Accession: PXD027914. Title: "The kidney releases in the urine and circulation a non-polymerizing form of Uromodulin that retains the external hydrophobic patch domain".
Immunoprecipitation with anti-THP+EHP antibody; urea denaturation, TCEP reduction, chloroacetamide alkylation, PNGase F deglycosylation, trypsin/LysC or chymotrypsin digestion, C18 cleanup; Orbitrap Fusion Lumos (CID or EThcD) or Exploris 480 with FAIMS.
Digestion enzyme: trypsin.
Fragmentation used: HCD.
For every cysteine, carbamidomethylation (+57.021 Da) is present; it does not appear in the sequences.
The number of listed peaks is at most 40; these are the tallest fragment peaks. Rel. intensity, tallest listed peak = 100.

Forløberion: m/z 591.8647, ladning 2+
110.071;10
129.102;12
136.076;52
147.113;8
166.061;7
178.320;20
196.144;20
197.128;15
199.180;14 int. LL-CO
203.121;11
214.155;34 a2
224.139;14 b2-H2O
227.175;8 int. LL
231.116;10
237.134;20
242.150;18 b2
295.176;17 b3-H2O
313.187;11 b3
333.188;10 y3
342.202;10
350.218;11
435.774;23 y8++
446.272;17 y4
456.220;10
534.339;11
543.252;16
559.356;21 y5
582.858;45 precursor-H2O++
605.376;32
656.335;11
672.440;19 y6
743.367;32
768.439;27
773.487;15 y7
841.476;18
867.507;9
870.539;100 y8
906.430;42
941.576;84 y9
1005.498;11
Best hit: QIAPTLLIASR
Certainty: confident, 99%
Theoretical neutral mass: 1181.7132 Da
Error: +1.4 ppm
Explained intensity: 51%
Bond coverage: 7 of 10
Observed mass: 1181.715 Da